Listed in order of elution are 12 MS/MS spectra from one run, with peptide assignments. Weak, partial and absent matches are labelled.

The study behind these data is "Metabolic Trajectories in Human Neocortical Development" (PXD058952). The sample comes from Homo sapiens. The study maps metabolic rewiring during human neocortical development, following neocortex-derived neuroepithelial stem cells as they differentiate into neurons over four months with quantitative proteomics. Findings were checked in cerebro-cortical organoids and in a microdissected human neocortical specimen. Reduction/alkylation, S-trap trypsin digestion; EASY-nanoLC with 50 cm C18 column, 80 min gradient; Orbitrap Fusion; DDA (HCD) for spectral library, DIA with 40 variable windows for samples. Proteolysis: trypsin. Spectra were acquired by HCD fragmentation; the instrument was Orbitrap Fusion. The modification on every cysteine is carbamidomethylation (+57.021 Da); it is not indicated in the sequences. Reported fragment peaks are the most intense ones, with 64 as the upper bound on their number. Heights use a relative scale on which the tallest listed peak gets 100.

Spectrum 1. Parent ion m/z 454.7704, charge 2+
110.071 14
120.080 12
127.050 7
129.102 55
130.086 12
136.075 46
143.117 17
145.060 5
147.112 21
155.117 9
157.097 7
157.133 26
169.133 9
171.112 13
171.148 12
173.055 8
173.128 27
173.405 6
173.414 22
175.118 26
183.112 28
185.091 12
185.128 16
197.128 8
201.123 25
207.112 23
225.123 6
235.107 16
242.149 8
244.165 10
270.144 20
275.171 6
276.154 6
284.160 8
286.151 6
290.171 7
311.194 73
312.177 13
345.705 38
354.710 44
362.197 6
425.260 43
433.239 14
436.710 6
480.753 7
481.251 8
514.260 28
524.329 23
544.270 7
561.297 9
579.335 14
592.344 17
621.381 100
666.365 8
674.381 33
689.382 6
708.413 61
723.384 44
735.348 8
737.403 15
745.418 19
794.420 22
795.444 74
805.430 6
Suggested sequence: LSSPVLHR
Confidence: 98%
Modifications: none
Theoretical neutral mass: 907.5240 Da
Explained intensity: 50%
Cleavages seen: 7 of 7
Explained peaks:
- 175.118: y1+
- 312.177: y2+
- 425.260: y3+
- 524.329: y4+
- 621.381: y5+
- 311.194: y5++
- 708.413: y6+
- 354.710: y6++
- 795.444: y7+
- 201.123: b2+
- 345.705: y6-H2O++
- 183.112: b2-H2O+
- 270.144: b3-H2O+
- 173.128: a2+
- 157.097: int SP-CO
- 169.133: int PV-CO
- 185.091: int SP
- 197.128: int PV
- 284.160: int SPV
- 110.071: H immonium

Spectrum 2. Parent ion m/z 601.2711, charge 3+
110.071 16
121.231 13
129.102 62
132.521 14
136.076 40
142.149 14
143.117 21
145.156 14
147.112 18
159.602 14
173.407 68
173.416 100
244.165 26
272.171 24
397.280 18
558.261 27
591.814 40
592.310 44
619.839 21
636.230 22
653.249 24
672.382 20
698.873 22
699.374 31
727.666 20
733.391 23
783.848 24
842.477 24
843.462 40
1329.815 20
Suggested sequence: no reliable match

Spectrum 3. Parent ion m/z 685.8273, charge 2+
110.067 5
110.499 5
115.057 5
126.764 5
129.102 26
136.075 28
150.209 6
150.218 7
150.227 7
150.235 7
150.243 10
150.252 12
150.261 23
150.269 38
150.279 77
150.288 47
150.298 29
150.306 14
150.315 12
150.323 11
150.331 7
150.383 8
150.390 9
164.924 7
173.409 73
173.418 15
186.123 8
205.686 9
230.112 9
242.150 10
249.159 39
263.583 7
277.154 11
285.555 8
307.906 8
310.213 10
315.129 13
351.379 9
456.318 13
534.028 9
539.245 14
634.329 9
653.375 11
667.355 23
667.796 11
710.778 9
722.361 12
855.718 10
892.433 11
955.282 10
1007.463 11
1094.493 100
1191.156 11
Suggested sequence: not identified

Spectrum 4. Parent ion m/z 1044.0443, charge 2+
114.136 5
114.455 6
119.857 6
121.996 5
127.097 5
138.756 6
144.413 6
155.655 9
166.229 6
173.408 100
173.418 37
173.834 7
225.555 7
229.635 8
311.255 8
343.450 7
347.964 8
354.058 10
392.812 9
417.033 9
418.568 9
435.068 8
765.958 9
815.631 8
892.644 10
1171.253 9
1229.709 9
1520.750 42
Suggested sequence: unidentified

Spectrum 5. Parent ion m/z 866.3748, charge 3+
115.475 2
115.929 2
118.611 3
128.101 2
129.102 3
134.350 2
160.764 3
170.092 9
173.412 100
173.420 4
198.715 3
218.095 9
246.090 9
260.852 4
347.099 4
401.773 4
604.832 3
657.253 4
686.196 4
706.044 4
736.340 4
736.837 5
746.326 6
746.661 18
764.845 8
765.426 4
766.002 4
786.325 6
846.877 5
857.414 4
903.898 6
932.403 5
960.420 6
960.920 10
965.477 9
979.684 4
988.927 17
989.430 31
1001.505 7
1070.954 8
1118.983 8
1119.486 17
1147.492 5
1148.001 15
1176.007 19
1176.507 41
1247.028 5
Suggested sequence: not identified

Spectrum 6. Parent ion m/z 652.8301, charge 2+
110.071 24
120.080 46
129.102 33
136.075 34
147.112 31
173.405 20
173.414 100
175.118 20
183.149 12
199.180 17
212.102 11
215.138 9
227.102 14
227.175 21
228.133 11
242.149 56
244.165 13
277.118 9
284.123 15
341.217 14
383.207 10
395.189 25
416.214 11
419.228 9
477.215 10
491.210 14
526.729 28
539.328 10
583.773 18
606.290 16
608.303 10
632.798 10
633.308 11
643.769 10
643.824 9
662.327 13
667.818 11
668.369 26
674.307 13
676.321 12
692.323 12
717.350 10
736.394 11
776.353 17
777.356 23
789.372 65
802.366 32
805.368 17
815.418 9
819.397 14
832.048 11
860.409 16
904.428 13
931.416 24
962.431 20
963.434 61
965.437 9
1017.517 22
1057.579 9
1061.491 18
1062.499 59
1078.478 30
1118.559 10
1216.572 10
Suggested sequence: LLFEGAGSNPGDK
Confidence: 90%
Modifications: none
Theoretical neutral mass: 1303.6408 Da
Explained intensity: 20%
Cleavages seen: 6 of 12
Explained peaks:
- 147.112: y1+
- 416.214: y4+
- 674.307: y7+
- 802.366: y9+
- 931.416: y10+
- 1078.478: y11+
- 227.175: b2+
- 129.102: y1-H2O+
- 199.180: a2+
- 643.824: p-H2O++
- 120.080: F immonium

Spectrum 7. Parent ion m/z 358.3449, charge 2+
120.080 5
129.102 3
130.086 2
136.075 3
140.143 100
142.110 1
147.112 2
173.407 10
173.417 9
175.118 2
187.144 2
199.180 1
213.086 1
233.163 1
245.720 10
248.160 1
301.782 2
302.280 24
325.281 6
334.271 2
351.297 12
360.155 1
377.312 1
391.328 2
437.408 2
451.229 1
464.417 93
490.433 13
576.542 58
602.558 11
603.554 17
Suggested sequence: unknown

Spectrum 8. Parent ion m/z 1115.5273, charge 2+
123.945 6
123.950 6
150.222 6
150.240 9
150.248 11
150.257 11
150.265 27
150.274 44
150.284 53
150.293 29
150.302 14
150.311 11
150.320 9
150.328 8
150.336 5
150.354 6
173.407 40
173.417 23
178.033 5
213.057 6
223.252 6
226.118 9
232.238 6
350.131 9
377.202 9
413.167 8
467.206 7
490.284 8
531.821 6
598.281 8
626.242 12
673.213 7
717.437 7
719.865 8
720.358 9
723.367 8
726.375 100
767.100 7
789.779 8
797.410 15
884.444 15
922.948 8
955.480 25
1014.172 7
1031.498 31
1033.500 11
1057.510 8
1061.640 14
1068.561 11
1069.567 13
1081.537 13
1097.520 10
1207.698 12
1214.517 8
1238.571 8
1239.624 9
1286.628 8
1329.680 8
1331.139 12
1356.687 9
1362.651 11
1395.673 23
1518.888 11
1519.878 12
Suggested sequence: no peptide assigned

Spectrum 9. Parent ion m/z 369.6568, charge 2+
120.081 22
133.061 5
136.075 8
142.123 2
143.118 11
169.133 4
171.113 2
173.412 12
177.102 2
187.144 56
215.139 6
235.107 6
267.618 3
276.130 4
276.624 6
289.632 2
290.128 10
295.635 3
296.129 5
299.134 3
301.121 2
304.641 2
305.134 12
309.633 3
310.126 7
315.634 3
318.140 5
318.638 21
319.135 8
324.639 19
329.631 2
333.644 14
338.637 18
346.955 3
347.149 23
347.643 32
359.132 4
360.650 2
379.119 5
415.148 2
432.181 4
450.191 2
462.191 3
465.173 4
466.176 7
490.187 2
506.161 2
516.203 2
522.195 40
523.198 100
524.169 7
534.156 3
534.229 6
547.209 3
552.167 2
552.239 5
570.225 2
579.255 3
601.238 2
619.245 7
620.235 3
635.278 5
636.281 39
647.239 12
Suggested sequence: unidentified

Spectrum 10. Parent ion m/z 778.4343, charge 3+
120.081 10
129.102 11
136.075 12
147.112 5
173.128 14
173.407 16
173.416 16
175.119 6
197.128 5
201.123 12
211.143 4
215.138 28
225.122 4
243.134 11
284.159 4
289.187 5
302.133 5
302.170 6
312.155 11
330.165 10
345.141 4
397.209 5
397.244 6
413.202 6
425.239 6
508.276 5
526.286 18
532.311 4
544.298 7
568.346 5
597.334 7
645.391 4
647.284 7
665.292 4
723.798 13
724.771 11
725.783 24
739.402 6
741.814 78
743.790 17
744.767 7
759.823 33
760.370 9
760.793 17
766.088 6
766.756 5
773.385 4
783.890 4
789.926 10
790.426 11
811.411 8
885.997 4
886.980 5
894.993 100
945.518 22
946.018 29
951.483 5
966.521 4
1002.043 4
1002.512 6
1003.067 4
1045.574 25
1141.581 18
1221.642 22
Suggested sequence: no reliable match

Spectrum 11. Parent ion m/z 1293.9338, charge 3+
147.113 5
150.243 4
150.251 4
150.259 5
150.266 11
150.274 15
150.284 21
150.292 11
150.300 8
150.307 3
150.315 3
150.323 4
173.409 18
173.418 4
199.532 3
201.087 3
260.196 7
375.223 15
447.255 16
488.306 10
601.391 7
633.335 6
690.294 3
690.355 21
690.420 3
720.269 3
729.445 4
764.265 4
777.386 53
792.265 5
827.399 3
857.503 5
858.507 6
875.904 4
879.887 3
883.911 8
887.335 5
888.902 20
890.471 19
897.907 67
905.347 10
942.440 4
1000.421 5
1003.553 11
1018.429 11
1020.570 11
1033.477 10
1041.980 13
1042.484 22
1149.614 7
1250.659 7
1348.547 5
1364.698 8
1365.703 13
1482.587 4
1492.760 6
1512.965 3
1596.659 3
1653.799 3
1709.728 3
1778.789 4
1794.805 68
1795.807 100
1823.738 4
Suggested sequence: unidentified

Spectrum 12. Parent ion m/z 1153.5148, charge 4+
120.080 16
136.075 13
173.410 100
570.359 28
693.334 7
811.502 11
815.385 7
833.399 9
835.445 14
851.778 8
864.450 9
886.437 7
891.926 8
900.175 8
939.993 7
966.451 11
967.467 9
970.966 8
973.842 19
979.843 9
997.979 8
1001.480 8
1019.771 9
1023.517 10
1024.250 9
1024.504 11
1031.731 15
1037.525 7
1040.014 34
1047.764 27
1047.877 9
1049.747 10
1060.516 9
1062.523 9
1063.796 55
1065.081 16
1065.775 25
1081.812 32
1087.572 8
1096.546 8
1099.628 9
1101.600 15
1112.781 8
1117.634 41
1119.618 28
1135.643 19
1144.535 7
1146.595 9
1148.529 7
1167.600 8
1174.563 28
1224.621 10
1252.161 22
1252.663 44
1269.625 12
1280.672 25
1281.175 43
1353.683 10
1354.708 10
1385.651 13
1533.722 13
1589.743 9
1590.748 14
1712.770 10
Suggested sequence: not identified